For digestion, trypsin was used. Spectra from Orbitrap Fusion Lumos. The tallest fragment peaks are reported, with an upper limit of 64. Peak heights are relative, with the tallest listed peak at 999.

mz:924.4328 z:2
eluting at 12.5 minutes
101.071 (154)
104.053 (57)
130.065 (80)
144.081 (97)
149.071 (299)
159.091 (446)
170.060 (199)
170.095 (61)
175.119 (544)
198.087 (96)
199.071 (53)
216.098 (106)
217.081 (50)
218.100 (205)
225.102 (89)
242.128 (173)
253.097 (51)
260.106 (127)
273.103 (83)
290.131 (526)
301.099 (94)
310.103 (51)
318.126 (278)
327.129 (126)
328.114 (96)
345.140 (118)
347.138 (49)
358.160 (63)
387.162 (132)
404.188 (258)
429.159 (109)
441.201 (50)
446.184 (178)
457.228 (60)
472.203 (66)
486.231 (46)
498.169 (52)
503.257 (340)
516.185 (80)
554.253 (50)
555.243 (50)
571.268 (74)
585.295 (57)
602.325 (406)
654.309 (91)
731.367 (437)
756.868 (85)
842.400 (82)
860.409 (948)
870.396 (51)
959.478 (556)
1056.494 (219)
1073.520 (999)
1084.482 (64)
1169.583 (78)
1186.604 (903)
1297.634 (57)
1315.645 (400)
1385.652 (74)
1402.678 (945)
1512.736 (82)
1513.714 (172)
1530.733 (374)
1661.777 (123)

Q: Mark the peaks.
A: {"immonium Q": 101.07, "immonium M": 104.05, "immonium W": 159.09, "y1": 175.12, "internal-QS-H2O": 198.09, "internal-SE-H2O": 199.07, "internal-QS": 216.10, "internal-SE": 217.08, "internal-MQ": 260.11, "a2": 290.13, "b2": 318.13, "internal-QSE-H2O": 327.13, "internal-QSE": 345.14, "internal-MQS": 347.14, "internal-VEE": 358.16, "y3-NH3": 387.16, "y3": 404.19, "b3-NH3": 429.16, "b3": 446.18, "internal-VEEV": 457.23, "internal-NVEE": 472.20, "y4-NH3": 486.23, "y4": 503.26, "b4-NH3": 516.19, "y5-NH3": 585.30, "y5": 602.33, "y6": 731.37, "y13-H2O²⁺": 756.87, "y7-H2O": 842.40, "y7": 860.41, "y8": 959.48, "y9-NH3": 1056.49, "y9": 1073.52, "y10-NH3": 1169.58, "y10": 1186.60, "y11-H2O": 1297.63, "y11": 1315.65, "y12-NH3": 1385.65, "y12": 1402.68, "y13-H2O": 1512.74, "y13-NH3": 1513.71, "y13": 1530.73, "y14": 1661.78}

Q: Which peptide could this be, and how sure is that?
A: WMQSELNVEEVVNDR
Est. probability: 99%

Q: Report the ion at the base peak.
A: The peak at m/z 1073.520 comes from y9, that is, the last 9 residues (NVEEVVNDR), charge 1+.

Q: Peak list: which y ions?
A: y1, y3, y4, y5, y6, y7, y8, y9, y10, y11, y12, y13 and y14.

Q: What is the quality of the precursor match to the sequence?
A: The calculated value is m/z 924.4333, and the resulting error is -0.5 ppm.